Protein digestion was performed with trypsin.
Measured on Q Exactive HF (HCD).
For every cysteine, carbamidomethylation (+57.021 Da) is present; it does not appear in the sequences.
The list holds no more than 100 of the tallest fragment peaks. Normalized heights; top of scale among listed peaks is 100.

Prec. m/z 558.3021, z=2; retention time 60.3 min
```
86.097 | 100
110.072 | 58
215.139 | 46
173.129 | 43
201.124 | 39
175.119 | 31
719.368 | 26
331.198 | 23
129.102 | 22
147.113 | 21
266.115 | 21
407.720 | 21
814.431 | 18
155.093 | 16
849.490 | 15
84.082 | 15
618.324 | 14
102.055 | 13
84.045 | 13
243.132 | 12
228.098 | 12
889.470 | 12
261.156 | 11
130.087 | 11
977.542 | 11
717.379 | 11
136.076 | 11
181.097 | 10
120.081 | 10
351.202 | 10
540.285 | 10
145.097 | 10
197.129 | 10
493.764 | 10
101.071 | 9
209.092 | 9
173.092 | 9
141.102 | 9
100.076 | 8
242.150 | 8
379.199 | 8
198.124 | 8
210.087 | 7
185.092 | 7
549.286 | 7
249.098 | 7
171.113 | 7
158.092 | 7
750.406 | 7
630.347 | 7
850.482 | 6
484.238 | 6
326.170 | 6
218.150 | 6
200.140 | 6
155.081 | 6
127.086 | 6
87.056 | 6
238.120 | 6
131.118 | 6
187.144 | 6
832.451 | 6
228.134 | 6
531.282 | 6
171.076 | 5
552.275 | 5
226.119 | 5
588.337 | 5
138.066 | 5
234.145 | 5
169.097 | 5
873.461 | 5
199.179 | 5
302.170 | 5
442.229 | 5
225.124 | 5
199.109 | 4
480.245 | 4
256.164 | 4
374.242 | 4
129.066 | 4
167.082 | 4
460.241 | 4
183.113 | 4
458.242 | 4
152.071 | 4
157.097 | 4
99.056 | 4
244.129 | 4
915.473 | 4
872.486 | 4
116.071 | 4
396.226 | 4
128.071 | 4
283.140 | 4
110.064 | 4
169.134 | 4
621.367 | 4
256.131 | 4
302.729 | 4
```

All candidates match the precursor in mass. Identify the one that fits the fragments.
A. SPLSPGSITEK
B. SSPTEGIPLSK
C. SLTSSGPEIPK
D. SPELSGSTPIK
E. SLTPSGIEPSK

The answer is E.

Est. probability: 0.99
Peak annotations:
mz,ion
147.11,y1
234.15,y2
331.20,y3
460.24,y4
630.35,y6
717.38,y7
814.43,y8
407.72,y8++
915.47,y9
458.24,y9++
201.12,b2
302.17,b3
129.10,y1-H2O
130.09,y1-NH3
442.23,y4-H2O
183.11,b2-H2O
173.13,a2
484.24,internal PSGIE
84.05,immonium E-H2O
84.08,immonium K-NH3
86.10,immonium L/I
102.06,immonium E